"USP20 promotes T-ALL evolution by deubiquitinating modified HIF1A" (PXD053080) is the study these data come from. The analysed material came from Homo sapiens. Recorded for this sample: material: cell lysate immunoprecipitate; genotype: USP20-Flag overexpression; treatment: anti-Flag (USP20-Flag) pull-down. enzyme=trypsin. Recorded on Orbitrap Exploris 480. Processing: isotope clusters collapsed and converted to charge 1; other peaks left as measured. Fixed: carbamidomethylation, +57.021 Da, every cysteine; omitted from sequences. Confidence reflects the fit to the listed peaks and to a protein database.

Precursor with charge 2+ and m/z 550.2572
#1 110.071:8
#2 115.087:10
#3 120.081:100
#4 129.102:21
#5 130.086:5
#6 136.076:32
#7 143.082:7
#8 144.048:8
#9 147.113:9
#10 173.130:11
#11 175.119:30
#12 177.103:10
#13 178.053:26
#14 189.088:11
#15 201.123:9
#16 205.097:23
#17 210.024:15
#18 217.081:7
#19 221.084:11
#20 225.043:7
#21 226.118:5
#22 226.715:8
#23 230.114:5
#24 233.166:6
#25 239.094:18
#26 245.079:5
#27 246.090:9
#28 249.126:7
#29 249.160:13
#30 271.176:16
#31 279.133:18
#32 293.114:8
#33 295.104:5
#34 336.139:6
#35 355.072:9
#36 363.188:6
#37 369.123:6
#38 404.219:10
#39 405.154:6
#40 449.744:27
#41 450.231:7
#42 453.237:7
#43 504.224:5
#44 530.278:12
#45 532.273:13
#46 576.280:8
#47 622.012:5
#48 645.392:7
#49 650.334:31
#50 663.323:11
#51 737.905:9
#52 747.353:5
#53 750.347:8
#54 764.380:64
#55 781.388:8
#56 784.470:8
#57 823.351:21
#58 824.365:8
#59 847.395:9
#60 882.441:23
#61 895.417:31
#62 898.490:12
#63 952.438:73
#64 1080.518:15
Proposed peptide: FGMNVTSSEK - high
Modifications: none; Calculated monoisotopic mass: 1098.5016 Da; Bonds covered: 7 of 9; Order not fixed by the main ion series: V5-S7
Annotation:
147.113  y1 +K
363.188  y3 +SE
650.334  y6 +VTS
764.380  y7 +N
895.417  y8 +M
952.438  y9 +G
205.097  b2 +FG
336.139  b3 +M
824.365  b8
129.102  y1-H2O
130.086  y1-NH3
747.353  y7-NH3
177.103  a2
120.081  imm. F